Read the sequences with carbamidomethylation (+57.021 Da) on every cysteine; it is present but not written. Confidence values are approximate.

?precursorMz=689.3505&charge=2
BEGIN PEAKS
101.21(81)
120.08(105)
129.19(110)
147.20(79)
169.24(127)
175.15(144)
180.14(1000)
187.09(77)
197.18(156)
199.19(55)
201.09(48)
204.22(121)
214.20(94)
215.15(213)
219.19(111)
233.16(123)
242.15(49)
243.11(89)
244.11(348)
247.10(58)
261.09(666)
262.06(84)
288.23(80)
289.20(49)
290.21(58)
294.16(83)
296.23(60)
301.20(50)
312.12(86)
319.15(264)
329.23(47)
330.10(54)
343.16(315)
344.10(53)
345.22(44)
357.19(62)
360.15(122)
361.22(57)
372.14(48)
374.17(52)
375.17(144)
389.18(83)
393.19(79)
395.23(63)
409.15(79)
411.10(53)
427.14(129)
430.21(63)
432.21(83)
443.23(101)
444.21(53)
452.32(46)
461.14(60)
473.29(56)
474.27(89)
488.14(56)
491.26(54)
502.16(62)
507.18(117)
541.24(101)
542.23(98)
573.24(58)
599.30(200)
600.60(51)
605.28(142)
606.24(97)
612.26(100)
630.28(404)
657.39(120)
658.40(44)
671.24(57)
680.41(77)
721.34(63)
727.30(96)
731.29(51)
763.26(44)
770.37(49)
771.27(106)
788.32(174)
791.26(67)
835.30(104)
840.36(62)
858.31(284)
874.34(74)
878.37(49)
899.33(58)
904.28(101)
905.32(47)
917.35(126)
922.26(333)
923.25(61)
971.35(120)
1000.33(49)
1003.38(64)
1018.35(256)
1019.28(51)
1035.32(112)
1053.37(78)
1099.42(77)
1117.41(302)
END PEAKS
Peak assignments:
147.20  y1
204.22  y2
319.15  y3
432.21  y4
630.28  y6
731.29  y7
788.32  y8
917.35  y9
1018.35  y10
1117.41  y11
261.09  b2
360.15  b3
461.14  b4
187.09  y2-NH3
612.26  y6-H2O
770.37  y8-H2O
899.33  y9-H2O
1099.42  y11-H2O
243.11  b2-H2O
443.23  b4-H2O
233.16  a2
680.41  precursor-H2O^2
1019.28  y10 isotope
ID: LM(ox)VTEGTPTIN(deam)GK, probability 0.99
Mods: oxidation on M2 and deamidation on N11 | Molecular formula: C58H100N14O22S | Precursor mass error: +0.5 ppm | Explained intensity: 30% | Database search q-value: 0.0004 | Protein: Uncharacterized protein (SPN3US_0179, G5DES2) | Organism: Salmonella phage | Order taken from the database: L1-M2, P8-T9

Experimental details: The biological source of the sample is Salmonella phage SPN3US. Conditions of this sample: material: cells; medium: M9CA medium with glucose. The digestion used trypsin. MS/MS acquired on Orbitrap Fusion Lumos. Fragment tolerance: 0.5 m/z.